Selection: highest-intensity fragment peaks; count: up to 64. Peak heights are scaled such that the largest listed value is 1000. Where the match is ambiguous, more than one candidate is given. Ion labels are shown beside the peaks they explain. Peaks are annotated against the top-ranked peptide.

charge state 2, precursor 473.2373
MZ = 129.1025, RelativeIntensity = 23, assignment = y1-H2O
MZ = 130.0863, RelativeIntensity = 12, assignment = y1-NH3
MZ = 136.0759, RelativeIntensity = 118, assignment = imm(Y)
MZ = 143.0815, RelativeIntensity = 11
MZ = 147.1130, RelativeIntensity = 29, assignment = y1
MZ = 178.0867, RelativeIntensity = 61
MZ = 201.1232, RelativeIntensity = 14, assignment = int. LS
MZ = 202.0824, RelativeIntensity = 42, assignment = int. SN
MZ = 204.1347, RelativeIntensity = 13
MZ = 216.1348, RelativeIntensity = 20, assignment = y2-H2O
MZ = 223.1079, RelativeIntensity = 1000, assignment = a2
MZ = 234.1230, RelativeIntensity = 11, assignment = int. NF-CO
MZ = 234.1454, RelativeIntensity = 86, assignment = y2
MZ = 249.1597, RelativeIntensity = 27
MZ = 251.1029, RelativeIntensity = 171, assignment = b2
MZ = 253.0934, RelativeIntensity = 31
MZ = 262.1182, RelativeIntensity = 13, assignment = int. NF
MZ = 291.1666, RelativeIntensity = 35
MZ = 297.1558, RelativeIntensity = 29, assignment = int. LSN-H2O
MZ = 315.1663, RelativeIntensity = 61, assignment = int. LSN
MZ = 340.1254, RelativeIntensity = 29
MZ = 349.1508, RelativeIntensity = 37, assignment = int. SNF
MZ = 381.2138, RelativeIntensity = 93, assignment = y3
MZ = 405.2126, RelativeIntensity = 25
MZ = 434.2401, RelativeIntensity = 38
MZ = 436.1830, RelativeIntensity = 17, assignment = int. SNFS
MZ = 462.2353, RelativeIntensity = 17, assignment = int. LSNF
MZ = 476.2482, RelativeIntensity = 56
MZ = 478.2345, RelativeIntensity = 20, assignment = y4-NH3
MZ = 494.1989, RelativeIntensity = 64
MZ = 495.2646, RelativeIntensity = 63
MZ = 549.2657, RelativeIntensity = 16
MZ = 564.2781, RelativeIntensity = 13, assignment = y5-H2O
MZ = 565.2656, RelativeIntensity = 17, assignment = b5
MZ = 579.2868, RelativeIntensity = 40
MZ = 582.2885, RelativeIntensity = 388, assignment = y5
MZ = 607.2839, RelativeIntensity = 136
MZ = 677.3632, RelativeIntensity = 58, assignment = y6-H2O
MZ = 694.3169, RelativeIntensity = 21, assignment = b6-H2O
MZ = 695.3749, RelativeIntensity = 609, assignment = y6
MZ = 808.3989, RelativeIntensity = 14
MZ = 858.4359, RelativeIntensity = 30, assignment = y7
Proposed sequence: SYLSNFSK (confidence 0.99)
PTMs: none
Chemical formula: C43H64N10O14
Matched intensity: 82%
Cleavages seen: 6 of 7
Organism: Trichoplusia ni
Precursor neutral mass: 944.460 Da
Order not shown by the fragments: S4-N5

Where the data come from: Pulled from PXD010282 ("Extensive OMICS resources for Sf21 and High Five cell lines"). Organisms in this study: Spodoptera frugiperda and Trichoplusia ni. Recorded for this sample: strain: High Five; material: cells; extract: tryptic peptides, high pH reversed-phase prefractionated; method: MaxQuant Andromeda peak list, HCD FTMS. Digest: trypsin. Fragments with a clear isotope pattern were recalculated as singly charged ions.